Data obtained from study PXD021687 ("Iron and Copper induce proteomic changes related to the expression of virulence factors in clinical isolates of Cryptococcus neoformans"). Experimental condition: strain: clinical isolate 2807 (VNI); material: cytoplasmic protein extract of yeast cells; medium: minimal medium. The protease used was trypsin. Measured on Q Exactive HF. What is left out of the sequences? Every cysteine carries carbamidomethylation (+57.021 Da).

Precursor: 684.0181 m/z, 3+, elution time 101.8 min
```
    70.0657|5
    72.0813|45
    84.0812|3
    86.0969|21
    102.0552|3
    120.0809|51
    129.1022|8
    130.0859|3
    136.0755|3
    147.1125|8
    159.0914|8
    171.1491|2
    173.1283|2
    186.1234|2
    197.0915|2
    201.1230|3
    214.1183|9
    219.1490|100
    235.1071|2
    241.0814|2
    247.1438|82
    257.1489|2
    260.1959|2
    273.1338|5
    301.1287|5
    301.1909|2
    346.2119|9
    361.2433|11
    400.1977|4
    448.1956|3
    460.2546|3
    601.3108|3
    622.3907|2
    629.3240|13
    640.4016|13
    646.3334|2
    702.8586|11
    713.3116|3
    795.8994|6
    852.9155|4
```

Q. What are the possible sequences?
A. FVVNWFGQDVERPDTLK
ID confidence: high, 99%

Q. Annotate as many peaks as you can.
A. imm. P (70.0657), imm. V (72.0813), imm. K-NH3 (84.0812), imm. L/I (86.0969), imm. E (102.0552), imm. F (120.0809), y1-H2O (129.1022), y1-NH3 (130.0859), y1 (147.1125), imm. W (159.0914), internal-VN-CO (186.1234), internal-VN (214.1183), a2 (219.1490), b2 (247.1438), y2 (260.1959), internal-NW-CO (273.1338), internal-NW (301.1287), b3 (346.2119), y3 (361.2433), internal-VNW (400.1977), internal-NWF (448.1956), b4 (460.2546), y11++ (629.3240), b5 (646.3334), y12++ (702.8586), y13++ (795.8994), y14++ (852.9155)